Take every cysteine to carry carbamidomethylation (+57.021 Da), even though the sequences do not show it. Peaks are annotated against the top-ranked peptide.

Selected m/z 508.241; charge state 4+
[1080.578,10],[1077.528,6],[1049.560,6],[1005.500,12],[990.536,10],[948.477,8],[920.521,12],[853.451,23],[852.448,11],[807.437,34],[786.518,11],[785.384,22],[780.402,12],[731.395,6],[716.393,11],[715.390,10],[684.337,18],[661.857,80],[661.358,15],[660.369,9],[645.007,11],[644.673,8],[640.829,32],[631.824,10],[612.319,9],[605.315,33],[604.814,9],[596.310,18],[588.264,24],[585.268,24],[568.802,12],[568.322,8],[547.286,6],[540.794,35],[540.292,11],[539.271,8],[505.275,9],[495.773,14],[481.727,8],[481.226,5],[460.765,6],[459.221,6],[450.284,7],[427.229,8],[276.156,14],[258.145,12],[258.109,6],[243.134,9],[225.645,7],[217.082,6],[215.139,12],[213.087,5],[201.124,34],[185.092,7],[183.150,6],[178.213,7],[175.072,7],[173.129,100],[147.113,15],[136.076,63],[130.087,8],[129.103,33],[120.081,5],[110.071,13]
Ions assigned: none
Possible identities: none found
Neutral mass: 2028.935 Da

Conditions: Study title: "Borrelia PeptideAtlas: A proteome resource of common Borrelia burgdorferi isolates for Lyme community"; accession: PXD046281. The sample was sourced from Borreliella burgdorferi. The sample: run type: fraction series; strain: B31-5A4; extract: total proteome, high pH reversed-phase fractionation; fraction: fraction 8.